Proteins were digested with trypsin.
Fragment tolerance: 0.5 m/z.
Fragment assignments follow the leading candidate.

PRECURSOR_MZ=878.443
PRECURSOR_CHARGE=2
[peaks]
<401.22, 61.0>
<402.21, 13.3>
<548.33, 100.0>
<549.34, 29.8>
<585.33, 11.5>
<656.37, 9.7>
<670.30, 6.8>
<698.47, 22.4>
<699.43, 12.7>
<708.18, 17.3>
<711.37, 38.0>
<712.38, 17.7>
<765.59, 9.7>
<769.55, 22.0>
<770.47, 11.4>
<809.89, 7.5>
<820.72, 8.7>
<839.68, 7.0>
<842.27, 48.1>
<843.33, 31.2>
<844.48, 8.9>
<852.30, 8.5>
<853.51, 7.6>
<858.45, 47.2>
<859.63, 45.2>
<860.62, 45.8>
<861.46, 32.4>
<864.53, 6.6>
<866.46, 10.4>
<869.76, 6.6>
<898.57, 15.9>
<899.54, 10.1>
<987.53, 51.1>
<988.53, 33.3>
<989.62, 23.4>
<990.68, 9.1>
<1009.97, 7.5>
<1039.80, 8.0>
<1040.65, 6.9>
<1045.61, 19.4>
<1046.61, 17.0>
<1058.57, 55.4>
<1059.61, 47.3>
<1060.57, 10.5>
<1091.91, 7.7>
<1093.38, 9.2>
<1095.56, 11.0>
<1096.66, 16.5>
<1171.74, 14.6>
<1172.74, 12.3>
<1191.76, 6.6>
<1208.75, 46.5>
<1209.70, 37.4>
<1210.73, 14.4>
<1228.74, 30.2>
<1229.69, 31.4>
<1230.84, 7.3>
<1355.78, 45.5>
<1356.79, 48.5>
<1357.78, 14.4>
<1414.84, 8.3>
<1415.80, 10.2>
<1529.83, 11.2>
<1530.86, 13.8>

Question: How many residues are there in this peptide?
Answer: It contains 14 residues.

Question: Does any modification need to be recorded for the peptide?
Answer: No, there is none to report.

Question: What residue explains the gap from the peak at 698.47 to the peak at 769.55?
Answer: They sit 71.08 apart, and that matches alanine (A) (residue mass 71.04).

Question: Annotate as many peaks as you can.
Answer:
401.22  y3+
402.21  y3+ 13C
548.33  y4+
549.34  y4+ 13C
585.33  b5+
698.47  b6+
699.43  b6+ 13C
708.18  y11++
711.37  y5+
712.38  y5+ 13C
765.59  y12++
769.55  b7+
770.47  b7+ 13C
858.45  y6+
898.57  b8+
899.54  b8+ 13C
987.53  y7+
988.53  y7+ 13C
1045.61  b9+
1058.57  y8+
1059.61  y8+ 13C
1171.74  y9+
1172.74  y9+ 13C
1208.75  b10+
1209.70  b10+ 13C
1228.74  y10+
1355.78  b11+
1356.79  b11+ 13C
1414.84  y11+
1529.83  y12+

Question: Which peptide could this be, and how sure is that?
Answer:
- LIDWGLAEFYFPER | high

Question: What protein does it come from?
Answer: non-specific serine/threonine protein kinase (CHLRE_16g665600v5, A8JF80), residues 176 to 189.

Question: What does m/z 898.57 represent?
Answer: You are looking at b8+ at m/z 898.57, which corresponds to the first 8 residues (LIDWGLAE), charge 1+.